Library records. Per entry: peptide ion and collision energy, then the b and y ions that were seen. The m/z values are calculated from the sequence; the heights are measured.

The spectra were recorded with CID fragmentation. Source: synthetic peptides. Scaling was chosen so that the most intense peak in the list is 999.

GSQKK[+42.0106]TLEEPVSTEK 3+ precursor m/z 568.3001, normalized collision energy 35
276.155   20 = y2
282.155   10 = y5++
330.682   370 = y6++
336.687   40 = b6++
377.203   40 = y3
393.229   160 = b7++
395.203   40 = y7++
401.214   20 = b4
457.751   270 = b8++
459.724   70 = y8++
464.235   160 = y4
516.266   90 = y9++
522.272   999 = b9++
563.304   40 = y5
620.333   50 = b11++
651.843   30 = y11++
660.356   989 = y6
663.849   20 = b12++
672.367   120 = b6
714.372   20 = b13++
715.891   110 = y12++
778.894   20 = b14++
779.920   80 = y13++
785.452   150 = b7
789.399   380 = y7
914.494   90 = b8
918.441   400 = y8
1031.526   30 = y9
1043.537   100 = b9

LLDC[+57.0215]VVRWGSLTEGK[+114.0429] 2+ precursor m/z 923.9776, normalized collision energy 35
261.156   30 = y1
318.177   350 = y2
342.202   10 = b3
428.739   210 = b7++
447.220   90 = y3
496.246   20 = y8++
502.233   20 = b4
548.267   500 = y4
574.296   20 = y9++
601.301   50 = b5
623.831   10 = y10++
661.352   160 = y5
673.365   20 = y11++
700.370   90 = b6
700.871   30 = b12++
748.384   230 = y6
753.380   280 = y12++
765.393   20 = b13++
793.903   20 = b14++
805.405   400 = y7
810.894   300 = y13++
856.471   679 = b7
867.436   999 = y14++
991.484   430 = y8
1042.550   440 = b8
1099.572   370 = b9
1147.585   579 = y9
1186.604   230 = b10
1246.654   290 = y10
1299.688   939 = b11
1345.722   60 = y11
1400.735   430 = b12
1505.753   30 = y12
1529.778   679 = b13
1586.800   190 = b14
1620.780   30 = y13

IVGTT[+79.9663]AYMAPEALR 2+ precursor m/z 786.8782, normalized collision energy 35
270.181   10 = b3
288.203   30 = y2
359.240   110 = y3
371.229   30 = b4
394.210   30 = y7++
488.283   50 = y4
511.260   30 = y9++
552.243   70 = b5
585.336   999 = y5
601.767   50 = y10++
623.280   210 = b6
652.291   110 = y11++
656.373   729 = y6
680.802   190 = y12++
730.336   130 = y13++
917.384   60 = b8
950.476   519 = y8
988.421   150 = b9
1021.514   150 = y9
1085.474   20 = b10
1202.528   40 = y10
1214.516   50 = b11
1285.553   20 = b12
1303.575   10 = y11
1360.597   70 = y12
1398.637   30 = b13

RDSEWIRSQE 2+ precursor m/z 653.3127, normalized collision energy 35
272.135   418 = b2
276.119   93 = y2
337.648   46 = b5++
359.167   93 = b3
363.151   46 = y3
409.711   139 = y6++
472.241   837 = b7++
474.233   46 = y7++
488.210   558 = b4
515.757   256 = b8++
519.252   139 = y4
575.262   70 = y9++
579.786   604 = b9++
632.336   325 = y5
674.289   372 = b5
787.373   674 = b6
818.416   953 = y6
943.474   70 = b7
947.458   139 = y7
1030.506   23 = b8
1034.490   999 = y8
1149.517   256 = y9
1158.565   46 = b9

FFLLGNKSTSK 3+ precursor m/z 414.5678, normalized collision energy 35
295.144   180 = b2
361.196   80 = y7++
408.228   30 = b3
422.225   10 = y4
474.280   999 = y9++
547.814   250 = y10++
721.384   20 = y7

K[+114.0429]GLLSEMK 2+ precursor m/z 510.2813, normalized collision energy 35
147.113   60 = y1
278.153   859 = y2
300.167   150 = b2
304.160   20 = y5++
360.702   10 = y6++
371.708   30 = b6++
389.212   230 = y7++
407.196   120 = y3
413.251   490 = b3
437.229   40 = b7++
494.228   999 = y4
526.335   410 = b4
607.312   669 = y5
613.367   150 = b5
720.396   440 = y6
742.409   859 = b6
777.417   430 = y7
873.450   430 = b7

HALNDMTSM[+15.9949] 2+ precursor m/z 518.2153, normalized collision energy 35
166.053   317 = y1
209.103   24 = b2
253.085   658 = y2
322.187   49 = b3
354.133   414 = y3
435.692   146 = b8++
436.230   146 = b4
485.173   682 = y4
551.257   97 = b5
600.200   73 = y5
682.298   585 = b6
714.243   49 = y6
783.345   999 = b7
870.377   779 = b8

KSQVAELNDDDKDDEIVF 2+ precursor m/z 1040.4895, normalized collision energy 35
443.261   30 = b4
514.298   70 = b5
643.341   90 = b6
672.326   10 = b12++
719.323   10 = y12++
729.839   40 = b13++
756.425   140 = b7
783.844   10 = y13++
787.352   100 = b14++
819.362   10 = y14++
851.874   120 = b15++
865.430   50 = y7
870.468   80 = b8
908.416   410 = b16++
957.950   999 = b17++
976.442   40 = y17++
980.457   60 = y8
985.495   90 = b9
1095.484   40 = y9
1100.522   90 = b10
1210.511   20 = y10
1215.549   90 = b11
1324.554   50 = y11
1343.644   50 = b12
1437.638   40 = y12
1458.671   40 = b13
1566.681   30 = y13
1573.698   40 = b14
1637.718   30 = y14
1702.740   20 = b15

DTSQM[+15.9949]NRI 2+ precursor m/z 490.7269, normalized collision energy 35
217.082   196 = b2
288.203   62 = y2
304.114   10 = b3
339.174   31 = y5++
382.690   999 = y6++
402.246   216 = y3
425.180   360 = b7++
432.173   72 = b4
433.213   82 = y7++
549.281   340 = y4
579.208   93 = b5
677.340   155 = y5
693.251   21 = b6
764.372   412 = y6
849.352   41 = b7